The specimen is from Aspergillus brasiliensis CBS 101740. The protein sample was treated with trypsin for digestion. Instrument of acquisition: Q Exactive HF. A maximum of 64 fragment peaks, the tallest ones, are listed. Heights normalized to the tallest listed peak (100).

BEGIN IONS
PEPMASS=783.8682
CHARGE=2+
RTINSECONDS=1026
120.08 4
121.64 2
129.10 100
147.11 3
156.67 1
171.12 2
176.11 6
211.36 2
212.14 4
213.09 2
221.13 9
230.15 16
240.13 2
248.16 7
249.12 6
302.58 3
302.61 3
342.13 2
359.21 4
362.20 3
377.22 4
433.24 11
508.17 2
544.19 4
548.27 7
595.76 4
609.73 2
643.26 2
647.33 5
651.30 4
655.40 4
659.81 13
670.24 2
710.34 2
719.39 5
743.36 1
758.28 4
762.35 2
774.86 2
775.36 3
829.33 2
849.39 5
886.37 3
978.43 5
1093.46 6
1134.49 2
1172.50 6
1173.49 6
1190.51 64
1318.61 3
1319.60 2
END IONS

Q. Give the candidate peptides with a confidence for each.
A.
1) FTKPDESDVDANTK, probability 99%

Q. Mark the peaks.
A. imm F 120.08 | y(1)-18 129.10 | y(1) 147.11 | int. PD 213.09 | a(2) 221.13 | y(2)-18 230.15 | y(2) 248.16 | b(2) 249.12 | int. PDE 342.13 | b(3)-18 359.21 | y(3) 362.20 | b(3) 377.22 | y(4) 433.24 | int. PDESD 544.19 | y(5) 548.27 | y(11)^2 595.76 | y(6) 647.33 | y(12)^2 659.81 | y(13)^2 710.34 | parent-18^2 774.86 | parent-17^2 775.36 | y(8) 849.39 | y(9) 978.43 | y(10) 1093.46 | b(10) 1134.49 | y(11)-18 1172.50 | y(11)-17 1173.49 | y(11) 1190.51 | y(12) 1318.61

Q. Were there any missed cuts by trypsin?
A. Count: 0.

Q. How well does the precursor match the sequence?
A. Computed m/z 783.8677, giving +0.6 ppm error.

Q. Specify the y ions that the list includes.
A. y1, y2, y3, y4, y5, y6, y8, y9, y10, y11, y12 and y13.